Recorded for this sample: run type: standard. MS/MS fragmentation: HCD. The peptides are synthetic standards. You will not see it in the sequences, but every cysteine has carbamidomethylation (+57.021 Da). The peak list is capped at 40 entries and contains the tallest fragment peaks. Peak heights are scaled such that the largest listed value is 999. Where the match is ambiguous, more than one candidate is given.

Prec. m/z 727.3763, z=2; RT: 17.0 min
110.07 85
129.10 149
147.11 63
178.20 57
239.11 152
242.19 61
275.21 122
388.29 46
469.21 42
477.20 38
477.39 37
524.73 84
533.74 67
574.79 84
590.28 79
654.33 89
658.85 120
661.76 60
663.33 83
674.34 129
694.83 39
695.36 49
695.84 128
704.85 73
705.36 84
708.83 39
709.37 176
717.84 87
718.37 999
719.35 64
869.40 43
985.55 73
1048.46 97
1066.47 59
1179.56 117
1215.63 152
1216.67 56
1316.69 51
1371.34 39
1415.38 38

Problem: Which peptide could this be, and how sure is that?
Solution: HTTEHEMSILKK
Confidence: firm, 99%
Alternative assignments: none close

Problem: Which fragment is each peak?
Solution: [(718.37, "p-H2O++"), (239.11, "b2"), (1215.63, "y10"), (129.10, "y1-H2O"), (275.21, "y2"), (658.85, "y11++"), (1179.56, "b10"), (1048.46, "b9-H2O"), (654.33, "b11++"), (110.07, "immonium H"), (524.73, "b9-H2O++"), (590.28, "b10++"), (985.55, "y8"), (533.74, "b9++"), (147.11, "y1"), (242.19, "int(LK)"), (1066.47, "b9"), (1316.69, "y11"), (388.29, "y3"), (469.21, "b4"), (477.20, "b8++")]

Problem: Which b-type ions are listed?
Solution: b2, b4, b8, b9, b10 and b11.